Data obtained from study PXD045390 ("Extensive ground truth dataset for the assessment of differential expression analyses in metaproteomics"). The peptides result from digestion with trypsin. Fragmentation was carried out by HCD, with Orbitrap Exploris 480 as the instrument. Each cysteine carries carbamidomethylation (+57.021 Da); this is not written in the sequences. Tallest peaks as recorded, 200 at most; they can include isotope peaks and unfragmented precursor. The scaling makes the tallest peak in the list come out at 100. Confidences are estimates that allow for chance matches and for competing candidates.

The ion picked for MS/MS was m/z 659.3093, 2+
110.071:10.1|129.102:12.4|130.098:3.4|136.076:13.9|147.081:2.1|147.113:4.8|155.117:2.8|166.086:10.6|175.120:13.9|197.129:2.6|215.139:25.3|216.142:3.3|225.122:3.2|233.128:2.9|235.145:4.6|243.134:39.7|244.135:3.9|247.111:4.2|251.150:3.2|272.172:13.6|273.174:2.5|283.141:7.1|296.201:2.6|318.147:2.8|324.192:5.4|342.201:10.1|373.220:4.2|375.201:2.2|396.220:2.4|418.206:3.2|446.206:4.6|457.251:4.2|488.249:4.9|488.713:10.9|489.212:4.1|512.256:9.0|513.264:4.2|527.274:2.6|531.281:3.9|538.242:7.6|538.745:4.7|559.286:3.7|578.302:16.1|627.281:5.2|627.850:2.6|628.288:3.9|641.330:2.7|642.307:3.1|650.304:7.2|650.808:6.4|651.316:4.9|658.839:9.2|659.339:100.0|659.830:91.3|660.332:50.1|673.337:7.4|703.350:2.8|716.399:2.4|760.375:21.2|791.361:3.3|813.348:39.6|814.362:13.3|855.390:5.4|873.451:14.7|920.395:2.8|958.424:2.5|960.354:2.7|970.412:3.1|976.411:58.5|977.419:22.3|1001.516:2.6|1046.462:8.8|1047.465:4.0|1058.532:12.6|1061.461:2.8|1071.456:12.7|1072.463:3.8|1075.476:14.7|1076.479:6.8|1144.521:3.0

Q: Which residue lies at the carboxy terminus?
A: Arginine, R.

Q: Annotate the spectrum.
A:
- y1, 175.120
- y3, 375.201
- y4, 512.256
- y5, 627.281
- y7, 813.348
- y8, 976.411
- y8^2, 488.713
- y9, 1075.476
- y9^2, 538.242
- b2, 243.134
- b3, 342.201
- b2-H2O, 225.122
- b3-H2O, 324.192
- a2, 215.139
- p-H2O^2, 650.304
- immonium H, 110.071
- immonium Y, 136.076
- a2 isotope, 216.142
- b2 isotope, 244.135
- y8^2 isotope, 489.212
- y4 isotope, 513.264
- y9^2 isotope, 538.745
- y5 isotope, 628.288
- p-H2O^2 isotope, 650.808
- y8 isotope, 977.419
- y9 isotope, 1076.479

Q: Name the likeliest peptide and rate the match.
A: ELVYGEDHAER
Confidence in the match: 99%

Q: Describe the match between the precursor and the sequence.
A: The deviation from the calculated m/z of 659.3071 is +3.3 ppm.

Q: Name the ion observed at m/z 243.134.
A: The ion b2 gives the peak at m/z 243.134; it corresponds to the first 2 residues (EL), charge 1+.

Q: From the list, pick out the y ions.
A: y1, y3, y4, y5, y7, y8 and y9.

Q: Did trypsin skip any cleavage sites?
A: Missed cleavages: none.